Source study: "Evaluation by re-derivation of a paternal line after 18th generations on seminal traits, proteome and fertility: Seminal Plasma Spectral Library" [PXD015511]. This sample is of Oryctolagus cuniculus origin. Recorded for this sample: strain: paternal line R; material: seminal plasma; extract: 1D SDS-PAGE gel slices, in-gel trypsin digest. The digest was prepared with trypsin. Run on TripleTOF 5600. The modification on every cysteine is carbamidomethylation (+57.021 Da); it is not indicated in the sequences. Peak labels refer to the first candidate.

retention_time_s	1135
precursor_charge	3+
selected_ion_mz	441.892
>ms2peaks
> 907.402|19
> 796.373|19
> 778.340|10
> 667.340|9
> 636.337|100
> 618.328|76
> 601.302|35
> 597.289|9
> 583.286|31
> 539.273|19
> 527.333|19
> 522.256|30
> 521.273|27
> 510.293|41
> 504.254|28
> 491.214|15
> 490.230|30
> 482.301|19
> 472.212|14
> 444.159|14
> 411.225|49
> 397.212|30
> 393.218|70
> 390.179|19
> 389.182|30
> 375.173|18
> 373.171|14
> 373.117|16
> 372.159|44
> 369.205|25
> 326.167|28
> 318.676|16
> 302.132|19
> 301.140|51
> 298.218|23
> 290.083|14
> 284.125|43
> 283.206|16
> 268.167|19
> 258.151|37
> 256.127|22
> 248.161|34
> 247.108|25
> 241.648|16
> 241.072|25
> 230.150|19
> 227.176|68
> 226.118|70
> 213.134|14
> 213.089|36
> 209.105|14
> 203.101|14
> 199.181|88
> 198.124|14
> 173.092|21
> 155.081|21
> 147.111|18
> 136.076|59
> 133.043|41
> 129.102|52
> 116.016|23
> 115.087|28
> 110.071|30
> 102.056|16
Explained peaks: 147.111 y1 | 248.161 y2 | 411.225 y3 | 539.273 y4 | 636.337 y5 | 318.676 y5 2+ | 796.373 y6 | 227.176 b2 | 298.218 b3 | 129.102 y1-H2O | 230.150 y2-H2O | 393.218 y3-H2O | 521.273 y4-H2O | 522.256 y4-NH3 | 618.328 y5-H2O | 778.340 y6-H2O | 390.179 y6-NH3 2+ | 907.402 y7-H2O | 597.289 y10-NH3 2+ | 510.293 b5-H2O | 199.181 a2 | 155.081 internal-AT-H2O | 173.092 internal-AT | 198.124 internal-PQ-CO | 226.118 internal-PQ | 290.083 internal-EC | 389.182 internal-PQY | 490.230 internal-PQYT | 102.056 immonium E | 133.043 immonium C(cam) | 136.076 immonium Y
Match: LLATECPQYTK [0.99]
Chemical formula: C58H94N14O19S
Theoretical neutral mass: 1322.6540 Da
Backbone bonds with an ion: 8 of 10
Protein's organism: Oryctolagus cuniculus
Observed mass: 1322.654 Da
Order not shown by the fragments: T4-E5